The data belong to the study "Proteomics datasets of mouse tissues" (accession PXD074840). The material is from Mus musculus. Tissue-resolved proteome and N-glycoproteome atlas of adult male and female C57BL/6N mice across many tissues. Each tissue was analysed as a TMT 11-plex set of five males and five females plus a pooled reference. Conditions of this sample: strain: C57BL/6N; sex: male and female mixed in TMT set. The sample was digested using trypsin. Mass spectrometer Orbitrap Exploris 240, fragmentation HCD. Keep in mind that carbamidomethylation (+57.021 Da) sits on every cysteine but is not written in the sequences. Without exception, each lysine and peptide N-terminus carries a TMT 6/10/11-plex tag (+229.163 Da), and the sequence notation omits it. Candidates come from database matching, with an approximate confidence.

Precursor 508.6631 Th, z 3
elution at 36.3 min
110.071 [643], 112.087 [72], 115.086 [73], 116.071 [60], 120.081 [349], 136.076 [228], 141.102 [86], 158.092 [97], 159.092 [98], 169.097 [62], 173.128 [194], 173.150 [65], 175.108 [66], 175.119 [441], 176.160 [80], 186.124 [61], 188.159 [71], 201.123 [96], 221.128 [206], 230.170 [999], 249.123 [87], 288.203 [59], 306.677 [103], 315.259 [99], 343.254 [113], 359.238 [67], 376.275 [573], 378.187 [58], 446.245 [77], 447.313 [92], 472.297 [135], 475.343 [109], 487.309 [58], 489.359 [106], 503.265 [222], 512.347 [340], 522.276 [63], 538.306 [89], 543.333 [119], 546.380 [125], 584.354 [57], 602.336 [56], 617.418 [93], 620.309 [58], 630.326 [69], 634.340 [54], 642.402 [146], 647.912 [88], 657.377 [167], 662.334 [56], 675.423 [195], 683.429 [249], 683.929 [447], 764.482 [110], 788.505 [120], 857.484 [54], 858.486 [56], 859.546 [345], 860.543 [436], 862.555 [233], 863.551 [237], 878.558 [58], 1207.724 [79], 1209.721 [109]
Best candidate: YEVAVKK - 85%; or anything else - 15%
Mods: only the fixed ones; Calculated monoisotopic mass: 1522.9691 Da; Precursor error: -1.1 ppm; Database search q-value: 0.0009; Precursor neutral mass: 1522.967 Da
Assignments:
230.170,whole tag
376.275,y_1
136.076,imm. Y
522.276,b_2